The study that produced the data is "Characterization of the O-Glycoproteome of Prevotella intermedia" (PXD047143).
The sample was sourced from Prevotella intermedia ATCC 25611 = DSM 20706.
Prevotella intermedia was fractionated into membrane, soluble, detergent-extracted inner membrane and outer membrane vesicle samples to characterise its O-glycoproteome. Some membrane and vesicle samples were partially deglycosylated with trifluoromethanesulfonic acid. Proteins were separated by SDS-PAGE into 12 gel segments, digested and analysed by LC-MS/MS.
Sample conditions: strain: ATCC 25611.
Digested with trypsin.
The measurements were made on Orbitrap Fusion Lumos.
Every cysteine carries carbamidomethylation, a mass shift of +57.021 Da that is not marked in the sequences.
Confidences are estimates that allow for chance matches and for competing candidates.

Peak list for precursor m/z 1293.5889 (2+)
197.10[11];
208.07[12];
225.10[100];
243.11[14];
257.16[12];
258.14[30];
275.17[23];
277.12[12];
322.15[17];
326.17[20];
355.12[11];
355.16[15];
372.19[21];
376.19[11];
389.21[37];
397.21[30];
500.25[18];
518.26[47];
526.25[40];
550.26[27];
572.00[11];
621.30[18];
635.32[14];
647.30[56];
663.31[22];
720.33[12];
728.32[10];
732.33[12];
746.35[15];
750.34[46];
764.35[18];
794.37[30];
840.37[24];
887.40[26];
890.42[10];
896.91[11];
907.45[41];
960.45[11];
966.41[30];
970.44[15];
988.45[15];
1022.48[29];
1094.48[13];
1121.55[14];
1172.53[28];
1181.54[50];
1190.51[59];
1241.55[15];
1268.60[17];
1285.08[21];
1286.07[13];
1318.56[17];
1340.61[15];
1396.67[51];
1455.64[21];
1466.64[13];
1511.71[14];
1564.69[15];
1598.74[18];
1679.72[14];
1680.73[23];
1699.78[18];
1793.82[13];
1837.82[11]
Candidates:
1) SHPLDAEHTSN(deam)GAFVDLFEENQK	99%
PTMs: deamidation on N11 | Chemical formula: C112H164N30O41 | Monoisotopic mass: 2585.1670 Da | Bond coverage: 18 of 22 | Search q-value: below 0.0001 | Order not fixed by the main ion series: S1-H2, L4-D5, G12-A13, Q22-K23
Identified fragments: {"225.10": "b(2)", "1190.51": "b(11)", "647.30": "y(5)", "1396.67": "y(12)", "1181.54": "y(21)^2+", "518.26": "y(4)", "750.34": "b(7)", "907.45": "y(7)", "526.25": "int PLDAE", "389.21": "y(3)", "794.37": "y(6)", "397.21": "int PLDA", "258.14": "y(2)-NH3", "1022.48": "y(8)", "550.26": "b(5)", "887.40": "b(8)", "840.37": "b(16)^2+", "1680.73": "b(16) isotope", "275.17": "y(2)", "663.31": "int PLDAEH", "372.19": "y(3)-NH3", "1285.08": "precursor-NH3^2+", "326.17": "int PLD", "500.25": "y(4)-H2O", "621.30": "b(6)", "1699.78": "y(15)", "1598.74": "y(14)", "322.15": "b(3)", "1318.56": "b(13)", "1268.60": "y(10)", "988.45": "b(9)", "1564.69": "b(15)", "970.44": "b(18)^2+", "1679.72": "b(16)", "243.11": "int NQ", "1121.55": "y(9)", "1511.71": "y(13)", "277.12": "int FE", "257.16": "y(2)-H2O", "732.33": "b(7)-H2O", "960.45": "a(9)", "376.19": "int DLF", "197.10": "a(2)", "896.91": "b(17)^2+", "890.42": "y(7)-NH3"}